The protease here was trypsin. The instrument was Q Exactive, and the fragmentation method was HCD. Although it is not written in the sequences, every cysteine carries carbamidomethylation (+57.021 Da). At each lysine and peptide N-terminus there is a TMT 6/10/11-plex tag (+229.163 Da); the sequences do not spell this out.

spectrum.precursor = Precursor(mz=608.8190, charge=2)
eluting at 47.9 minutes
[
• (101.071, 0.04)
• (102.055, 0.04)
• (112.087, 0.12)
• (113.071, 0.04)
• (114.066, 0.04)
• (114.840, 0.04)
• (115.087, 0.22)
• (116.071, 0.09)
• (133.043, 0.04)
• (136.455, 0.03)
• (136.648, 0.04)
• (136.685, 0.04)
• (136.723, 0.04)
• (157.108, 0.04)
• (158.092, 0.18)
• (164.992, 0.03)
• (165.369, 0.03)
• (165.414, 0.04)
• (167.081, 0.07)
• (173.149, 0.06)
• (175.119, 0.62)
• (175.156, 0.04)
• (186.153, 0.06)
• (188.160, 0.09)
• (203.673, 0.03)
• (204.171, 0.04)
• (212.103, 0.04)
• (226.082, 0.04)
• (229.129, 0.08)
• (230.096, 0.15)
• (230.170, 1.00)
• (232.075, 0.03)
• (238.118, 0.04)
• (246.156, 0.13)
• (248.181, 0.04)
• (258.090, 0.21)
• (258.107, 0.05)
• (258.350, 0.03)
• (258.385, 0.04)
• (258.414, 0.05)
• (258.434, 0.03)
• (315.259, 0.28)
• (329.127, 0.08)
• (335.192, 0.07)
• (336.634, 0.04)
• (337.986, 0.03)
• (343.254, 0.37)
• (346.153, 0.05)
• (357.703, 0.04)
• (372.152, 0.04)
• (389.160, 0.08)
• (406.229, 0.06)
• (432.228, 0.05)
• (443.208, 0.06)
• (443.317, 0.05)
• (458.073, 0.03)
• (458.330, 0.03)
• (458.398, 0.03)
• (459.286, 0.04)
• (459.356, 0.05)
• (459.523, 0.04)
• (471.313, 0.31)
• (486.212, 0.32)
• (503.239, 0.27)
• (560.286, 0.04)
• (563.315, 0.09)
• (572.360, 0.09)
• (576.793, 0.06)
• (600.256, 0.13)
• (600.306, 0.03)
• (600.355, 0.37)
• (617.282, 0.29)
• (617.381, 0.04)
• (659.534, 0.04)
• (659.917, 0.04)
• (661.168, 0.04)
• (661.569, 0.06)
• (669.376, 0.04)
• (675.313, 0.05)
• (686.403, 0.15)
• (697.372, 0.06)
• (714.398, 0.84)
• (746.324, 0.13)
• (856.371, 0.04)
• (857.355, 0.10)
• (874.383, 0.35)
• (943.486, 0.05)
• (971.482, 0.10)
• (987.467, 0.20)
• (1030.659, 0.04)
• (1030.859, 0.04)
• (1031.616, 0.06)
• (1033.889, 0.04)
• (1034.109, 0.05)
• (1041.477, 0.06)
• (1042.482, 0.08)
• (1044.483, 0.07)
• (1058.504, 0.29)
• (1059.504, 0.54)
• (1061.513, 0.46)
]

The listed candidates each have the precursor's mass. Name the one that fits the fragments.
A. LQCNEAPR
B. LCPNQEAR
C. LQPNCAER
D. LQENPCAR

Chosen: D (LQENPCAR).

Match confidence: high
Peak labels:
ion	m/z
tag ion	230.170
b4	714.398
y1	175.119
b3	600.355
b1	343.254
y7	874.383
y4-NH3	486.212
b2	471.313
y5	617.282
a1	315.259
y4	503.239
int PC	258.090
y1-NH3	158.092
a4	686.403
int PC-CO	230.096
y5-NH3	600.256
y6	746.324
y2	246.156
imm(R-NH3)	112.087
b6	971.482
y7-NH3	857.355
a3	572.360
y3-NH3	389.160
int PCA	329.127
y2-NH3	229.129
b4-NH3	697.372
int QE	258.107
a2	443.317
a6	943.486
imm(C(cam))	133.043
int QEN	372.152
y1-H2O	157.108
imm(E)	102.055
imm(Q)	101.071
int NP	212.103
y7-H2O	856.371
int CA	232.075
precursor-NH3++	600.306